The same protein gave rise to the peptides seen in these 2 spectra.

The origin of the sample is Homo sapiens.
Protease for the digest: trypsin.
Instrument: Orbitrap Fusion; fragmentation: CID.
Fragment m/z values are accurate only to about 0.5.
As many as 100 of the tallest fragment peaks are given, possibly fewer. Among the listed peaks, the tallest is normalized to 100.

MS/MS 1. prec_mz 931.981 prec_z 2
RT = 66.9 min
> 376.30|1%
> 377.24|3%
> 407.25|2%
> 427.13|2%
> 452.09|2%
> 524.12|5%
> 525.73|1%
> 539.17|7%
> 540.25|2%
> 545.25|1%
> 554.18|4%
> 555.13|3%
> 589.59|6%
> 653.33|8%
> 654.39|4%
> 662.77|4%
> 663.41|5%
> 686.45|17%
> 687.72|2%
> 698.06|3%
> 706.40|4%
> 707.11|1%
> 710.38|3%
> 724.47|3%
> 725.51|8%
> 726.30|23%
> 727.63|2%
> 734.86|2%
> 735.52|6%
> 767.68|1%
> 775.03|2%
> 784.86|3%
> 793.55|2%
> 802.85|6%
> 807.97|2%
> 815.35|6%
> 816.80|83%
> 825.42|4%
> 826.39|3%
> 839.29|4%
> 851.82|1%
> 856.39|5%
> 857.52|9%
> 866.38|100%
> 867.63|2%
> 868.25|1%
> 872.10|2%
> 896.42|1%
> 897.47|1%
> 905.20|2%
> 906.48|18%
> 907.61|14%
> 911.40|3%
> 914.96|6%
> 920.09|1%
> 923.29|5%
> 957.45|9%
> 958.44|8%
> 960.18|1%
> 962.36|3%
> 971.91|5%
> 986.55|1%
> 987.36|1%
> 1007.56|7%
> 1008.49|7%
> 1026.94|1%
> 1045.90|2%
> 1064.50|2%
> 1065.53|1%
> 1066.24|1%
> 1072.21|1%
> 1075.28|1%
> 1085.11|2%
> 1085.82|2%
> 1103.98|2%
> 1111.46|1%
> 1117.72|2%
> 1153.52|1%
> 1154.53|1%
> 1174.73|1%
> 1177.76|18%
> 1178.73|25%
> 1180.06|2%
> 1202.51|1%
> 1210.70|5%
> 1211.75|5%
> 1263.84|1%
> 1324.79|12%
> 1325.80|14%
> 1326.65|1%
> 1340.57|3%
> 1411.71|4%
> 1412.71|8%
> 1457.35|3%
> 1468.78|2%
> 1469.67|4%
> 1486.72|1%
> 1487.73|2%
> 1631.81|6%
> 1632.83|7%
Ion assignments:
539.17 y5
686.45 y6 +F
856.39 y8 +GI
957.45 y9 +T
1210.70 y12 +GPV
377.24 b1 +[TMT6plex]-F
653.33 b3 +FE
710.38 b4 +G
906.48 b6 +PV
1007.56 b7 +T
1177.76 b9 +GI
1324.79 b10 +F
1411.71 b11 +S
1631.81 b13 +GY
839.29 y8-NH3
1469.67 y14-NH3
540.25 y5+i
654.39 b3+i
1211.75 y12+i
Possible peptides: {"[TMT6plex]-FFEGPVTGIFSGYVN": "near certain"}

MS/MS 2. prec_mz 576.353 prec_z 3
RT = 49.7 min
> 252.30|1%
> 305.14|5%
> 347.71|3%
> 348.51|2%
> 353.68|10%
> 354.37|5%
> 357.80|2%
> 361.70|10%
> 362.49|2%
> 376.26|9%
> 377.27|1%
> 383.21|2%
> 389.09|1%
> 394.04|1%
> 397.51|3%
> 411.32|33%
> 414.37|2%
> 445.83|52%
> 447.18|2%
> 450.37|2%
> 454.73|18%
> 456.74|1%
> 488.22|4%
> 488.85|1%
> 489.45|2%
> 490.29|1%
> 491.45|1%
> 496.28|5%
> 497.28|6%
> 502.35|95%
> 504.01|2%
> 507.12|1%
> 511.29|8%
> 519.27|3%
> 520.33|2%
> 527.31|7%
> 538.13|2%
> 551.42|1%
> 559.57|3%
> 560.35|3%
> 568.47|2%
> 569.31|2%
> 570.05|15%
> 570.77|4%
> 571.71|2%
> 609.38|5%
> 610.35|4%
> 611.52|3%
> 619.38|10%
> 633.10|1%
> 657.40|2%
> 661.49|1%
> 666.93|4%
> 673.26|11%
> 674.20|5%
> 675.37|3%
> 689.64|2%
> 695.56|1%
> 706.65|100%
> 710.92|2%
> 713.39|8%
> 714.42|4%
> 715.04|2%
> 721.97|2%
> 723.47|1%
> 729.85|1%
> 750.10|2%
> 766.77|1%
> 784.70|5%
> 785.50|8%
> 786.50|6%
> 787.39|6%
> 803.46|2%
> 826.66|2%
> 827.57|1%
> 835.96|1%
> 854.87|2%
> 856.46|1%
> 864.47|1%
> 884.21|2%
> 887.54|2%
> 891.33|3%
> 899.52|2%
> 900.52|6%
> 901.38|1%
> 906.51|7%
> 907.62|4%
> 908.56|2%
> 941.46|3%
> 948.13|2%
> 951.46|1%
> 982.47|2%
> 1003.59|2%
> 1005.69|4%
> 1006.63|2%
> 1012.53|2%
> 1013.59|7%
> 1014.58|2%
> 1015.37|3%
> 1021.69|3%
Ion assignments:
706.65 y6
353.68 y6(2+)
906.51 y8 +SI
1005.69 y9 +V
361.70 b4(2+)
411.32 b5(2+) +V
454.73 b6(2+) +S
1021.69 b7 +I
511.29 b7(2+)
673.26 b10(2+) +PLL
445.83 b6-H2O(2+)
502.35 b7-H2O(2+)
907.62 y8+i
1006.63 y9+i
Possible peptides: {"[TMT6plex]-EHLLVSIPLLINH": "near certain"}

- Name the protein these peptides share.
  Exportin-2 (CSE1L, P55060).

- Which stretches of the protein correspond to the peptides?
  FFEGPVTGIFSGYVN (396-410), EHLLVSIPLLINH (498-510).

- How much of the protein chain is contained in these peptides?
  The peptides cover 28 of the 971 residues, i.e. 3%.